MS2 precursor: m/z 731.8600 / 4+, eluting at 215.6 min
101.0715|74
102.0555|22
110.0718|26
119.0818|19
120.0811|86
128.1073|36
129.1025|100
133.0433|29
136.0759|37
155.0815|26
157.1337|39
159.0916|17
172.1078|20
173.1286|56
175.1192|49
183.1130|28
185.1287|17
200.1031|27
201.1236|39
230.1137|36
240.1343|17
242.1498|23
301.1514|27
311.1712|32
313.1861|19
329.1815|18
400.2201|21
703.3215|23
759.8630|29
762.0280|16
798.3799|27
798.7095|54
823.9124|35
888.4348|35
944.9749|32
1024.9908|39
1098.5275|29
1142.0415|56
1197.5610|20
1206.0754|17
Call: VTQAIQSFC[Carbamidomethyl]LEKIEEMLENAERER via the M+1 peak (prob. 65%) / VTQAIQ[Deamidated]SFC[Carbamidomethyl]LEKIEEMLENAERER (prob. 25%)
The 1 Da shift has two readings: isotope or deamidation.
From protein: Double-strand break repair protein MRE11 (MRE11, P49959) | Residues: 328-351 | Organism: Homo sapiens | Measured neutral mass: 2923.411 Da (M+1 peak)
Peak identities for the first candidate: {"immonium Q": 101.0715, "immonium E": 102.0555, "immonium F": 120.0811, "immonium C(cam)": 133.0433, "internal AI-CO": 157.1337, "internal QA-CO": 172.1078, "a_2": 173.1286, "y_1": 175.1192, "b_2-H2O": 183.1130, "internal AI": 185.1287, "internal QA": 200.1031, "b_2": 201.1236, "internal TQ": 230.1137, "internal IQ": 242.1498, "internal TQA": 301.1514, "b_3-H2O": 311.1712, "internal QAI": 313.1861, "b_3": 329.1815, "b_4": 400.2201, "y_11^2": 703.3215, "y_12^2": 759.8630, "y_13^2": 823.9124, "y_14^2": 888.4348, "y_15^2": 944.9749, "y_16^2": 1024.9908, "y_17^2": 1098.5275, "y_18^2": 1142.0415, "y_19-NH3^2": 1197.5610, "y_19^2": 1206.0754}

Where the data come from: Sample source (organism): Homo sapiens. Sample details: material: peripheral blood mononuclear cells; treatment: inflammatory stimulation; extract: nuclear proteins; method: Q Exactive LC-MS/MS. Enzyme used for proteolysis: trypsin. Fragmentation used: HCD.